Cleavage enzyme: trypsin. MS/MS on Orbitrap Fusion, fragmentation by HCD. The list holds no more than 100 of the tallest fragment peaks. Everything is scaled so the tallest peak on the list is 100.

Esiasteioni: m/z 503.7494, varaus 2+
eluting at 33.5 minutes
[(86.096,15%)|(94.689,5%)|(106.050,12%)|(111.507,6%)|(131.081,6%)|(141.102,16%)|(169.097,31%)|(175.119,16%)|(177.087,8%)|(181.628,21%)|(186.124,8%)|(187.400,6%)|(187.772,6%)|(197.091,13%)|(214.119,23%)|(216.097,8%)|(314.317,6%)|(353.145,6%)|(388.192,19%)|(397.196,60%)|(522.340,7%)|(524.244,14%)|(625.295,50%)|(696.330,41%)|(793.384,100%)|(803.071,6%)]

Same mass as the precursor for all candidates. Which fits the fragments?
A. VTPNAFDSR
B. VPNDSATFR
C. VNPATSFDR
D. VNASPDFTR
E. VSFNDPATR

Candidate C: VNPATSFDR.

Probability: 99%
Fragment ions: 141.102 -> internal PA-CO, 169.097 -> internal PA, 175.119 -> y1, 186.124 -> a2, 197.091 -> b2-NH3, 214.119 -> b2, 388.192 -> y7-H2O(2+), 397.196 -> y7(2+), 524.244 -> y4, 625.295 -> y5, 696.330 -> y6, 793.384 -> y7